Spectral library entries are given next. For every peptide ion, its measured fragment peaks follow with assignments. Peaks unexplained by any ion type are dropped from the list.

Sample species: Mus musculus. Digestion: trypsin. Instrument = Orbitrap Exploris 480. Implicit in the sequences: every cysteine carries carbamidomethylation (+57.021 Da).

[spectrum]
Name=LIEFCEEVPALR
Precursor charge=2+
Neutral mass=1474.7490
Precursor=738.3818
mz         I          ion
120.0800   32         immonium F
133.0423   16         immonium C(cam)
141.1012   6          int(PA-CO)
169.0960   9          int(PA)
175.1177   36         y(1)
199.1792   100        a(2)
215.1373   10         int(IE-CO)
227.1740   48         b(2)
243.1333   13         int(IE)
290.0782   7          int(CE)
308.1039   7          int(FC)
356.2161   17         b(3)
419.1243   19         int(CEE)
437.1458   7          int(EFC)
439.2636   16         y(4)-NH3
456.2897   75         y(4)
555.3583   34         y(5)
684.4037   39         y(6)
813.4431   59         y(7)
973.4741   97         y(8)
1120.5411  89         y(9)
1231.5792  21         y(10)-H2O
1249.5819  98         y(10)
P(correct): 99%